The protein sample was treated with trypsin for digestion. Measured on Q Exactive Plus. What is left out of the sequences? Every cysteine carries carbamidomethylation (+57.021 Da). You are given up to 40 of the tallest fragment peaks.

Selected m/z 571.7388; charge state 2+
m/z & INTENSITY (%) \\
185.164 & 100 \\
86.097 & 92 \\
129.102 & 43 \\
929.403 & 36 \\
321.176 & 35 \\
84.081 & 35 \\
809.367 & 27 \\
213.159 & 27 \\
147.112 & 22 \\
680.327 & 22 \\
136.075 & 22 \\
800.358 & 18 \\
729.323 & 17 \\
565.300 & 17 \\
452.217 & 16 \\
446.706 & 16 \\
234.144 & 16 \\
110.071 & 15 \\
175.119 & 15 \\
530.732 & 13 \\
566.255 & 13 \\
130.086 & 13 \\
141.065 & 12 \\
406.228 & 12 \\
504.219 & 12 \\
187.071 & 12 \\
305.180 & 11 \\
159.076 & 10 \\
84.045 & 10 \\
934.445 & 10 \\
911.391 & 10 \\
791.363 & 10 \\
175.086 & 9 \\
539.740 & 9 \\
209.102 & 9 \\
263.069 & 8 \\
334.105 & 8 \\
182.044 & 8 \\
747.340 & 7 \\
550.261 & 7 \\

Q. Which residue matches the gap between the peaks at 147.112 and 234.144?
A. The gap comes to 87.032. The residue that fits is serine (S), residue mass 87.032.

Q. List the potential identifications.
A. ADM[+15.9949]EDLMSSK
Reliability: very high

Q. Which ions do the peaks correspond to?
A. 147.112 [y1], 234.144 [y2], 321.176 [y3], 452.217 [y4], 565.300 [y5], 680.327 [y6], 809.367 [y7], 187.071 [b2], 334.105 [b3], 129.102 [y1-H2O], 130.086 [y1-NH3], 791.363 [y7-H2O], 159.076 [a2], 539.740 [p-CH4SO^2+], 84.045 [imm(E-H2O)], 84.081 [imm(K-NH3)], 86.097 [imm(L/I)]
Probable second peptide in the scan: VIEAYCTSAK, charge 2, m/z 571.28; its peaks: 213.159 [b2], 305.180 [y3], 406.228 [y4], 566.255 [y5], 729.323 [y6], 800.358 [y7], 929.403 [y8]